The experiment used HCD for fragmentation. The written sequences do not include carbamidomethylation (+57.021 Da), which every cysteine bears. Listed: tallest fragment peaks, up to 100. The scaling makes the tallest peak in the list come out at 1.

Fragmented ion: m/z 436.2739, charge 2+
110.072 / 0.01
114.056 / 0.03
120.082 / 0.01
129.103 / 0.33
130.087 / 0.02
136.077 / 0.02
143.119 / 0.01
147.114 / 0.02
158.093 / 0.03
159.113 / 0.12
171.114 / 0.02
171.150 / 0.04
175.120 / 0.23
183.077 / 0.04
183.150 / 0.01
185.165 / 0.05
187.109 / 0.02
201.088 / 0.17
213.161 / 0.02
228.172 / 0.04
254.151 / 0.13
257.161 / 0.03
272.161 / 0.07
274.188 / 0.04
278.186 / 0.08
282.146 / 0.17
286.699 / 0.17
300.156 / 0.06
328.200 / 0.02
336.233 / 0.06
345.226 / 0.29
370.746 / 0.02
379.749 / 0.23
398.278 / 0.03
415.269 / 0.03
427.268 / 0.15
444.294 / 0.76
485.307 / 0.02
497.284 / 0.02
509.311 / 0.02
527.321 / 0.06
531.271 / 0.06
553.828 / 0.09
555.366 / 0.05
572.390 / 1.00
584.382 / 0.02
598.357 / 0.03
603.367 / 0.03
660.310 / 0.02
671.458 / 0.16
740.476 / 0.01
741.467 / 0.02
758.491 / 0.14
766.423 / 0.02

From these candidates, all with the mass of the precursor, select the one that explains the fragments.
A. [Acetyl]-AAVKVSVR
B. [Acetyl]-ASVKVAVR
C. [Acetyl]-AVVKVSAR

It is B, [Acetyl]-ASVKVAVR. Compare the matched b and y ions: 6 for A, 15 for B and 4 for C.

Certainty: 99%
Peak identities:
* 114.056 = b1
* 143.119 = int(VA-CO)
* 158.093 = y1-NH3
* 159.113 = int(SV-CO)
* 171.114 = int(VA)
* 175.120 = y1
* 183.077 = b2-H2O
* 187.109 = int(SV)
* 201.088 = b2
* 228.172 = int(VK)
* 257.161 = y2-NH3
* 272.161 = a3
* 274.188 = y2
* 278.186 = y5-NH3++
* 282.146 = b3-H2O
* 286.699 = y5++
* 300.156 = b3
* 328.200 = y3-NH3
* 336.233 = y6++
* 345.226 = y3
* 370.746 = y7-H2O++
* 379.749 = y7++
* 398.278 = int(VKVA)
* 427.268 = precursor-H2O++
* 444.294 = y4
* 509.311 = b5-H2O
* 527.321 = b5
* 555.366 = y5-NH3
* 572.390 = y5
* 598.357 = b6
* 671.458 = y6
* 740.476 = y7-H2O
* 741.467 = y7-NH3
* 758.491 = y7